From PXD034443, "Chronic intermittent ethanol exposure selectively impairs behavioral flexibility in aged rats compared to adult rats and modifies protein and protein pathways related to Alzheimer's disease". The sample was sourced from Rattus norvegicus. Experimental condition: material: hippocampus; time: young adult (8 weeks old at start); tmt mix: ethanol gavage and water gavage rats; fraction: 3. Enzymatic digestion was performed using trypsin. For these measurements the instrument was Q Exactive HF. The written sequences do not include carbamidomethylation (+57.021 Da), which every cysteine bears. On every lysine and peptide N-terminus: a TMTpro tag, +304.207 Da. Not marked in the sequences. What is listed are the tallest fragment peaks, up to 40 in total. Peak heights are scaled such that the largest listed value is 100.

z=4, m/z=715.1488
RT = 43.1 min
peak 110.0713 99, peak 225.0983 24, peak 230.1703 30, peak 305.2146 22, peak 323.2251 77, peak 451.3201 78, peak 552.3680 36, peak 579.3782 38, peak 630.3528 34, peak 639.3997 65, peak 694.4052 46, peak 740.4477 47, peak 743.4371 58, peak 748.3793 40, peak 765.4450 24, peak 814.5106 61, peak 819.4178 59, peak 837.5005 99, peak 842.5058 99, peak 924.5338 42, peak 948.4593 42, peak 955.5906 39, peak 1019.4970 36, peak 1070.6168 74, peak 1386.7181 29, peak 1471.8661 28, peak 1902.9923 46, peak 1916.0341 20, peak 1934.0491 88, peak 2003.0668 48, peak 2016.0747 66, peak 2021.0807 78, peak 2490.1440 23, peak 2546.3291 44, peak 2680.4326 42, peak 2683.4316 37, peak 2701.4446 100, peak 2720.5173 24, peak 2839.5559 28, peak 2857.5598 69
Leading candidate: HSTIVLDSNDKDSPTSTK, 0.99
Mods: only the fixed ones
Formula: C104[13C]21H208N26[15N]6O42
Calculated mass: 2856.5651 Da
Precursor mass error: +0.4 ppm
Share of listed intensity explained: 65%
Backbone bonds with an ion: 12 of 17
From protein: Rho GTPase-activating protein 12 (Arhgap12, A0A8I6AN18)
Taxon: Rattus norvegicus
Precursor neutral mass: 2856.566 Da
Ions assigned: 110.0713: Imm-H, 305.2146: whole tag, 451.3201: y1, 552.3680: y2, 630.3528: b3, 639.3997: y3, 740.4477: y4, 743.4371: b4, 814.5106: a5, 837.5005: y5, 842.5058: b5, 924.5338: y6, 955.5906: b6, 1070.6168: b7, 1386.7181: b10, 1471.8661: y8, 1902.9923: y12, 1916.0341: b12-H2O, 1934.0491: b12, 2003.0668: b13-H2O, 2016.0747: y13, 2021.0807: b13, 2857.5598: p